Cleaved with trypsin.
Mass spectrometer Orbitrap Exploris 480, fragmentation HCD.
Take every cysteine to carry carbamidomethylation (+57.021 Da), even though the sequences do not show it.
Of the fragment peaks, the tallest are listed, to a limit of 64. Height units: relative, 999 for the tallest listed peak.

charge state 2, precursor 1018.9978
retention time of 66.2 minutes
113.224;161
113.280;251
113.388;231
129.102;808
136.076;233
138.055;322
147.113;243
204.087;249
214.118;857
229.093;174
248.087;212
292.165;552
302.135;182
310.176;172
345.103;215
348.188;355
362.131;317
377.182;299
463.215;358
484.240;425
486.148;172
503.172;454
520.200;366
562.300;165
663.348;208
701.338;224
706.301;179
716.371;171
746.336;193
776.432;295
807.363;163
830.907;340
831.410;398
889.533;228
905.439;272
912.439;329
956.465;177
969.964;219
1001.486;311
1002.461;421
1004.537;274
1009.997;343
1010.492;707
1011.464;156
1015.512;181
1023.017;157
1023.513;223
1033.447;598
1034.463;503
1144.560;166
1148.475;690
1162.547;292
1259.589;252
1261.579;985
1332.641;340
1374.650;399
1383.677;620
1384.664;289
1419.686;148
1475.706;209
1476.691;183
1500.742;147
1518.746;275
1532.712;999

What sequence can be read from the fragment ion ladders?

The precursor's neutral mass is 2035.981 Da, given m/z 1018.9978 and charge 2+.

y series, C-terminal residue first, counted from water plus a proton (19.018):
y1 147.113: +128.095 = K
y2 310.176: +163.063 = Y
y4 484.240: +174.064 = perhaps S + S
y6 746.336: +262.096 = maybe D + F, or M + M; order not shown
y ion 1033.447: +287.111 = maybe T + W; order not shown
y ion 1148.475: +115.028 = D
y ion 1374.650: +226.175 = perhaps L/I + L/I
y ion 1532.712: +158.062 = maybe A + S, or G + T; order not shown
From the end of the y ladder to the whole peptide (MH+): 504.28 = a gap, not read here

b fragments, read from the N-terminus, starting with one proton (1.007):
b2 214.118: +213.111 = maybe G + R, or N + V; order not shown
b3 377.182: +163.064 = Y
b5 562.300: +185.118 = maybe G + K; order not shown
b6 663.348: +101.048 = T
b7 776.432: +113.084 = L/I
b9 1004.537: +228.105 = maybe D + L/I, or E + V, or M + P, or N + N; order not shown

The complement of y 1532.712 lies 128.10 from b 377.182: K
The complement of y 1532.712 lies 57.02 from b 562.300: G
The complement of y 1148.475 lies 113.09 from b 776.432: L/I

What the steps support is {213.111}YKGTLLD{287.111}{262.096}{174.064}YK; they leave the rest open. L stands for leucine or isoleucine, which have the same mass.

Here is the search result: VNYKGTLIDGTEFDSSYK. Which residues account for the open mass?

Gap 213.111 -> VN (213.111)
Gap 287.111 -> GTE (287.112)
Gap 262.096 -> FD (262.095)
Gap 174.064 -> SS (174.064)
Whole peptide: calculated 2035.974 Da, measured 2035.981.

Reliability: 0.99
Fragment matches:
y1-H2O+	129.102
imm(Y)	136.076
y1+	147.113
b2+	214.118
y2-H2O+	292.165
y2+	310.176
b3+	377.182
y4+	484.240
b5+	562.300
b6+	663.348
y6+	746.336
b7+	776.432
y15++	830.907
y15++ 13C	831.410
y16++	912.439
b9+	1004.537
parent-H2O++	1009.997
parent-H2O++ 13C	1010.492
y9+	1033.447
y10+	1148.475
y12+	1374.650
y14+	1532.712